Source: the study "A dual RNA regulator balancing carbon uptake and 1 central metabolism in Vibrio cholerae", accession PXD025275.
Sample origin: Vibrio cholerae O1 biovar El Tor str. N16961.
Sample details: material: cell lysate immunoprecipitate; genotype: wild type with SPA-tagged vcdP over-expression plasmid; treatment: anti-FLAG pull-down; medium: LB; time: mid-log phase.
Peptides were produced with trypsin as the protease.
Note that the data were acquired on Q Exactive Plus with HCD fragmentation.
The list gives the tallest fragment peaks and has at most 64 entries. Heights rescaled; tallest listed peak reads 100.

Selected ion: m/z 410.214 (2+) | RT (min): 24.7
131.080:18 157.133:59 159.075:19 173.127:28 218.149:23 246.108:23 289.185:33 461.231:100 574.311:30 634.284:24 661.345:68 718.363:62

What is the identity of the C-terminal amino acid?
K, lysine.

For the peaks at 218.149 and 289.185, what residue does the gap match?
Measured gap 71.036 versus residue mass 71.037: a match to alanine (A).

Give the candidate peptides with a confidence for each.
TGSLGDAAK
Conf.: firm, 99%
Next best: none close

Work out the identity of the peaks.
a2 = 131.08, b2 = 159.08, y2 = 218.15, b3 = 246.11, y3 = 289.19, y5 = 461.23, y6 = 574.31, y7 = 661.35, y8 = 718.36

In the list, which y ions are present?
y2, y3, y5, y6, y7 and y8.

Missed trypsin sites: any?
None.